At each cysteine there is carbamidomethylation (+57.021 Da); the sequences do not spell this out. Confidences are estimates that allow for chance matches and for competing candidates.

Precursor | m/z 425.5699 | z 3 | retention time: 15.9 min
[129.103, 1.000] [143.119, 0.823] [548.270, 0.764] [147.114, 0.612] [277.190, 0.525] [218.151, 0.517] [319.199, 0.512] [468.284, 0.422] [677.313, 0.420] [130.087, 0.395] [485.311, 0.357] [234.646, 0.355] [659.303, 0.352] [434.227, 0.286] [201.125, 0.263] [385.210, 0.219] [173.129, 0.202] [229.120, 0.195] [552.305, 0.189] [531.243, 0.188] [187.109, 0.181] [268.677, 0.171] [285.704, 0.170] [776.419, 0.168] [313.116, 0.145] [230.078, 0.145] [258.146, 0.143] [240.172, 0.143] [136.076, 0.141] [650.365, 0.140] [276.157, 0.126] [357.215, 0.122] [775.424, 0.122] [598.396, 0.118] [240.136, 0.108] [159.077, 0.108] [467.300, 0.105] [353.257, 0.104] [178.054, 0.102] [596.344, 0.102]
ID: KKIDIENDTAK (0.99)
Modifications: none
Elemental formula: C54H95N15O20
Source protein: Sec-independent protein translocase protein TatA (E, Q1Q688)
Position in protein: 62-72
Neutral mass: 1273.688 Da
Matched peaks: 129.103 = b2²⁺, 548.270 = y5, 147.114 = y1, 218.151 = y2, 319.199 = y3, 468.284 = b4-NH3, 677.313 = y6, 130.087 = y1-NH3, 485.311 = b4, 234.646 = b4-NH3²⁺, 659.303 = y6-H2O, 434.227 = y4, 201.125 = y2-NH3, 229.120 = int. ID, 531.243 = y5-NH3, 230.078 = int. ND, 240.172 = b2-NH3, 357.215 = int. KID, 598.396 = b5, 467.300 = b4-H2O, 353.257 = b3-NH3

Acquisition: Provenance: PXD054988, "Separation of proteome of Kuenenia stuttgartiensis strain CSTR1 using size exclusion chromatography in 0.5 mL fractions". Material from Candidatus Kuenenia stuttgartensis was analysed. Recorded for this sample: run type: fraction series; strain: CSTR1; material: cell extract; extract: size exclusion fraction F4 (0.5 mL); fraction: F4. Proteolytic enzyme: trypsin. Mass spectrometer Orbitrap Fusion, fragmentation HCD.